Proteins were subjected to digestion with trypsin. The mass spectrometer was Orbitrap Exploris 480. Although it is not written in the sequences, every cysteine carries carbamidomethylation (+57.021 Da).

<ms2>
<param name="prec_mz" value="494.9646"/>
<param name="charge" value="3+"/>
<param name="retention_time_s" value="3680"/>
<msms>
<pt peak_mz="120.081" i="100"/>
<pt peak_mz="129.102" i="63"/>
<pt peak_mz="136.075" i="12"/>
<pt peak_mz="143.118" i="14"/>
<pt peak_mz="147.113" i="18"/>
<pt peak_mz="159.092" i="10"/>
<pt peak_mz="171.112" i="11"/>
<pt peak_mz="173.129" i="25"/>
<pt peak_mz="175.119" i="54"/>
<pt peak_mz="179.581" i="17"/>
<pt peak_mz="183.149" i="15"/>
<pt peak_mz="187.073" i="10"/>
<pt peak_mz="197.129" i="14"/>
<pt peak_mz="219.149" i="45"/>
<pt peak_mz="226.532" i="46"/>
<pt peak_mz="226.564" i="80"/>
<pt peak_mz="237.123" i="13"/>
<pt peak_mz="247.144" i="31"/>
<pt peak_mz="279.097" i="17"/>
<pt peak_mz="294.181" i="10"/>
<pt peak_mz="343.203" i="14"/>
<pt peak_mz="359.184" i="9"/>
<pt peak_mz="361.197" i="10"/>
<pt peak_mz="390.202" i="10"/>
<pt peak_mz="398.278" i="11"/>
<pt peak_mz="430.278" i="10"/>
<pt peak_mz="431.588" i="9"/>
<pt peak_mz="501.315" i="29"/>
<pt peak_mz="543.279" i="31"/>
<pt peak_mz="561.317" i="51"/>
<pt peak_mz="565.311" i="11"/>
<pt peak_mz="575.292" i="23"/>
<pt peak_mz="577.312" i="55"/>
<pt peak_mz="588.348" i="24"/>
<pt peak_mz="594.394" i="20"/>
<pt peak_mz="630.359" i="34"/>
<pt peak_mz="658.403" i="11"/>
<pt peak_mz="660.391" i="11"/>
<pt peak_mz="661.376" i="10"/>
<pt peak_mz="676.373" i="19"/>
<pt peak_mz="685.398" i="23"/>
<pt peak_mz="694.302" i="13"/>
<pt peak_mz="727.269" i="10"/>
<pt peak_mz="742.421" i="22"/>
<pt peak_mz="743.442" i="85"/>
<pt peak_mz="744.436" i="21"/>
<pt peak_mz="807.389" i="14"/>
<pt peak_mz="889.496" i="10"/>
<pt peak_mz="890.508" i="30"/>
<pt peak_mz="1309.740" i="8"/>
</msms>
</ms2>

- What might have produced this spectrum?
  KVGIPVFGPSALAAR
Confidence: 99%

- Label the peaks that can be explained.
  * 120.081 = imm. F
* 175.119 = y1+
* 501.315 = y5+
* 588.348 = y6+
* 685.398 = y7+
* 742.421 = y8+
* 594.394 = b6+
* 343.203 = y7++
* 398.278 = b4+
* 889.496 = y9+
* 430.278 = y4+

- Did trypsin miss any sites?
  1: after K1.